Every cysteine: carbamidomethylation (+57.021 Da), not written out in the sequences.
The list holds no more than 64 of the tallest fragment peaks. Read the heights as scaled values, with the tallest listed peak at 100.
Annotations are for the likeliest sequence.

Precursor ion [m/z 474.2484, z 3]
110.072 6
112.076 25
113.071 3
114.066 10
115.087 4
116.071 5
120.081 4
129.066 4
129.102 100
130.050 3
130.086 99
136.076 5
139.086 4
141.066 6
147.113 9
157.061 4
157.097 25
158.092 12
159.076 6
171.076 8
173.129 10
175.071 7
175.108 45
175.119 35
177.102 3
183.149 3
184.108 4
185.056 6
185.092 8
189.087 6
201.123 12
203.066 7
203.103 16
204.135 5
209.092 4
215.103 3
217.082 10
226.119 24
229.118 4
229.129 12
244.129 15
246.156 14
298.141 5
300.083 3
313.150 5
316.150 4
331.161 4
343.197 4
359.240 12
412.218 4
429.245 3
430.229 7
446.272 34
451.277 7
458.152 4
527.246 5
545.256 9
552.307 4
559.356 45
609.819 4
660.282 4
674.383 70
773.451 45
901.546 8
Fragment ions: y1 (175.119), y2 (246.156), y3 (359.240), y4 (446.272), y5 (559.356), y6 (674.383), y7 (773.451), y8 (901.546), y8 2+ (451.277), y10 2+ (552.307), y11 2+ (609.819), b2 (203.103), y1-NH3 (158.092), y2-NH3 (229.129), y4-NH3 (429.245), b2-H2O (185.092), a2 (175.108), int(LS-CO) (173.129), int(DS-CO) (175.071), int(DS-H2O) (185.056), int(TD-CO) (189.087), int(LS) (201.123), int(DS) (203.066), int(VD) (215.103), int(TD) (217.082), int(DL) (229.118), int(DK) (244.129), int(DLS-H2O) (298.141), int(SDK-H2O) (313.150), int(DLS) (316.150), int(SDK) (331.161), int(DKV) (343.197), int(SDKV) (430.229)
Suggested sequence: TTDSDKVDLSIAR, probability 99%
PTMs: none; Monoisotopic mass: 1419.7205 Da; Mass error: +2.0 ppm; Matched intensity: 55%; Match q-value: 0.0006; Protein match: Fibrinogen beta chain (Fgb, P14480); Location: 20-32; Organism: Rattus norvegicus; Observed mass: 1419.723 Da; Cleavage: one end was not made by the enzyme

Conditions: Derived from Rattus norvegicus. Conditions of this sample: method: nanoLC-MS/MS, data-dependent acquisition, label-free. Peptides were generated by digestion with trypsin.